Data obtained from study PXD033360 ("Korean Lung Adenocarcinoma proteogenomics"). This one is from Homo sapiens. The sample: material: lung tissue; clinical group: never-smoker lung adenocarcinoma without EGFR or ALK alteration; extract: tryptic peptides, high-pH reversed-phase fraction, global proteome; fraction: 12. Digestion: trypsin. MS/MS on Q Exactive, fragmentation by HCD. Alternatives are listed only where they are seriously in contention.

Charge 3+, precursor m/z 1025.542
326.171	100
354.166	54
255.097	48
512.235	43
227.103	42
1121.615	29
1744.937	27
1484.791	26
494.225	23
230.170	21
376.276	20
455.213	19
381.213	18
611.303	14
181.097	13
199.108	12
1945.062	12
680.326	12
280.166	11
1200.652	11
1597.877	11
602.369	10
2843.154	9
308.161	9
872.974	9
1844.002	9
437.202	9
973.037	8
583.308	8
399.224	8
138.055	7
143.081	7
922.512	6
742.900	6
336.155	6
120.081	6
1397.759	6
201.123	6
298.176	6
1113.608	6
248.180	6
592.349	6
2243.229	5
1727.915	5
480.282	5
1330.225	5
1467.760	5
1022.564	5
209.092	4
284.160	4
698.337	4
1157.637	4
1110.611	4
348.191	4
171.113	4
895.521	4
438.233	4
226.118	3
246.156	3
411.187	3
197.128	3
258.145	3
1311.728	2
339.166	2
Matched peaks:
mz,ion
376.276,y1+ +K[TMT6plex]
592.349,y3+ +SE
895.521,y5+ +FR
1110.611,y7+ +NT
1397.759,y10+ +SSL
1484.791,y11+ +S
742.900,y11++
1597.877,y12+ +I
1744.937,y13+ +F
872.974,y13++
1844.002,y14+ +V
922.512,y14++
1945.062,y15+ +T
973.037,y15++
1022.564,y16++ +V
1121.615,y18++ +PT
1200.652,y20++ +SA
1467.760,y11-NH3+
1727.915,y13-NH3+
255.097,b2-CH4SO+
354.166,b3-CH4SO+
455.213,b4-CH4SO+
512.235,b5-CH4SO+
611.303,b6-CH4SO+
698.337,b7-CH4SO+
258.145,internal VTG
280.166,internal PTV-H2O
298.176,internal PTV
348.191,internal TVF
399.224,internal PTVT
120.081,imm F
230.170,cleaved tag
Candidate: [Acetyl]-M[Oxidation]EVTGVSAPTVTVFISSSLNTFRSEK[TMT6plex] (very likely)
Monoisotopic mass: 3073.5845 Da; Source protein: Tubulin-folding cofactor B (TBCB, Q99426); Neutral mass: 3073.604 Da; Residues the ladder does not order: M1-V6, S7-A8, P9-T10, S17-L19, N20-T21, F22-R23, S24-E25